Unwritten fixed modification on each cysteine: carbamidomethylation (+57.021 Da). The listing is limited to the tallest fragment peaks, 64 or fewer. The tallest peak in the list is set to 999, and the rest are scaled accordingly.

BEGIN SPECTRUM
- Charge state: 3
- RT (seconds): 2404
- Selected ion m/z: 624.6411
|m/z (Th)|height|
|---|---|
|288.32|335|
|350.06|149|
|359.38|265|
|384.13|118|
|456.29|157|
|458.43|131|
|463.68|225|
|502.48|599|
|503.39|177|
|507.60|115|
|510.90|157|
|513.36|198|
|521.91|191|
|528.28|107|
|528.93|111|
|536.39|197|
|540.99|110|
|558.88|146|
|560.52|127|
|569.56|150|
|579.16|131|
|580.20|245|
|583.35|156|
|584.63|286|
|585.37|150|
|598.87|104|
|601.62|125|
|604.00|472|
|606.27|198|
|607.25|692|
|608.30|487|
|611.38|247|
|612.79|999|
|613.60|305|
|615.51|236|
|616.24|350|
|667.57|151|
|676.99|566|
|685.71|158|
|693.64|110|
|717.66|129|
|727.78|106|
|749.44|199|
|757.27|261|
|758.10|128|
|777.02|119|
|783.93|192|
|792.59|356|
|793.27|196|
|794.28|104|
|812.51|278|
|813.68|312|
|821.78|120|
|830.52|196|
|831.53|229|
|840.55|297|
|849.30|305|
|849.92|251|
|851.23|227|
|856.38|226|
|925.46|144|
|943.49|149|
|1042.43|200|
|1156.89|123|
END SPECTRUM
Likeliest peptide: APGADDNGTGSVNTLE[+14.0157]ALR (prob. 90%)
Theoretical neutral mass: 1870.9021 Da; Mass error: -0.3 ppm; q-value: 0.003; Neutral mass: 1870.901 Da
Ion assignments: {"288.32": "y2", "359.38": "y3", "502.48": "y4", "615.51": "y5", "830.52": "y7", "616.24": "y12^2", "856.38": "b10", "943.49": "b11", "521.91": "b12^2", "849.30": "b18^2", "925.46": "b11-18", "676.99": "b15-18^2", "783.93": "b17-18^2", "840.55": "b18-18^2", "579.16": "b13^2 or y11-18^2", "503.39": "y4+i"}

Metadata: Species: Verticillium longisporum. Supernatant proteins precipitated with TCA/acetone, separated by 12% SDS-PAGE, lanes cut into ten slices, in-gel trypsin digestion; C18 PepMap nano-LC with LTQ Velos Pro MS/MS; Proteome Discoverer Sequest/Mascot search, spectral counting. The sample: strain: Vl43; material: culture supernatant (exoproteome); medium: simulated xylem medium; time: 4 days in test medium after 4 days pre-culture. Enzyme used for proteolysis: trypsin. For these measurements the instrument was LTQ Orbitrap Velos and fragmentation was done by CID. Fragment masses are of low resolution, good to about 0.5 m/z.